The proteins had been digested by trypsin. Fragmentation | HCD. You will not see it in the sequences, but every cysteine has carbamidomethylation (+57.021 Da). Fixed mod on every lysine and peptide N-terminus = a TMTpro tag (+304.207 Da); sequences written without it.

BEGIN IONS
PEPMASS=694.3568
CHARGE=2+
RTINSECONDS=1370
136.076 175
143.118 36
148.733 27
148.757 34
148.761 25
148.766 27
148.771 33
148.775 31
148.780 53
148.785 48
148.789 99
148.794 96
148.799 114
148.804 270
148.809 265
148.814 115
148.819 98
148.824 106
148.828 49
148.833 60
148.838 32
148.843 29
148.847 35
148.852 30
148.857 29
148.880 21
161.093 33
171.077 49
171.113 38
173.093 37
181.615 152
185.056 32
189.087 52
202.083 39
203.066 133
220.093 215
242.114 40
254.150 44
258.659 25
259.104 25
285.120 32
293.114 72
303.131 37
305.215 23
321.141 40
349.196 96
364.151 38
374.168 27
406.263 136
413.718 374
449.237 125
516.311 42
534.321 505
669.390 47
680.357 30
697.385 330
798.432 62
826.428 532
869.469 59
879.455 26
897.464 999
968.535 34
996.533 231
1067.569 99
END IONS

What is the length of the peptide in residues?
10 residues.

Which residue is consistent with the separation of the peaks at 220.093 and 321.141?
The separation is 101.048, consistent with threonine (T) at residue mass 101.048.

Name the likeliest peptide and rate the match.
TQYEAVATSN
Estimated confidence: 99%

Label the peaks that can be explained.
220.093 y2
321.141 y3
406.263 b1
534.321 b2
697.385 b3
826.428 b4
897.464 b5
996.533 b6
1067.569 b7
202.083 y2-18
203.066 y2-17
303.131 y3-18
374.168 y4-18
516.311 b2-18
680.357 b3-17
879.455 b5-18
669.390 a3
798.432 a4
869.469 a5
968.535 a6
143.118 internal AV-28
161.093 internal TS-28
171.077 internal TS-18
171.113 internal AV
173.093 internal AT
189.087 internal TS
293.114 internal YE
364.151 internal YEA
136.076 imm(Y)
305.215 whole tag

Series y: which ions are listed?
y2 and y3.

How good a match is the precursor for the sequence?
Calculated m/z 694.3549 implies an error of +2.8 ppm.